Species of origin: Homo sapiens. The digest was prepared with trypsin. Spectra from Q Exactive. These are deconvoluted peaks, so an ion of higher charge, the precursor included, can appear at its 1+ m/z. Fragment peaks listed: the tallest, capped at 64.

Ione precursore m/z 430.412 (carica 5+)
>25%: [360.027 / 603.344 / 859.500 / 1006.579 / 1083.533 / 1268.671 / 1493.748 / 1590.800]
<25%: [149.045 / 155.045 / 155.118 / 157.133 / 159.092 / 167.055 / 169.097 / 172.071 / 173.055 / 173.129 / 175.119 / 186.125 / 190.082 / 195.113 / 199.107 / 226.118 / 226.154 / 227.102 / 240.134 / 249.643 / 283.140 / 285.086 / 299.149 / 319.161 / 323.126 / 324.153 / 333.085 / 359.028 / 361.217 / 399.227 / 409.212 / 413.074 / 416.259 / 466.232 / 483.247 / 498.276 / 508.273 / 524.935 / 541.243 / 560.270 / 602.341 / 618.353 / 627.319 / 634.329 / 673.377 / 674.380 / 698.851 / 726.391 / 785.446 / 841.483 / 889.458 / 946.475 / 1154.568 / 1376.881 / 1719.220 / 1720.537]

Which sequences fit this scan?
1) DGC(cam)PKPPEIAHGYVEHSVR | 99%

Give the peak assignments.
155.05 b(2)-H2O, 173.06 b(2), 175.12 y(1), 249.64 y(4)²⁺, 324.15 internal-PPE, 333.09 b(3), 361.22 y(3), 466.23 y(12)³⁺, 498.28 y(4), 508.27 internal-PPEIA, 627.32 y(5), 634.33 y(11)²⁺, 698.85 y(12)²⁺, 726.39 y(6), 889.46 y(7), 946.48 y(8), 1083.53 y(9), 1154.57 y(10), 1493.75 y(13), 1590.80 y(14)

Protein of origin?
Haptoglobin (HP, P00738), residues 31 to 49.

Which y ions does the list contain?
y1, y3, y4, y5, y6, y7, y8, y9, y10, y11, y12, y13 and y14.

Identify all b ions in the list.
b2 and b3.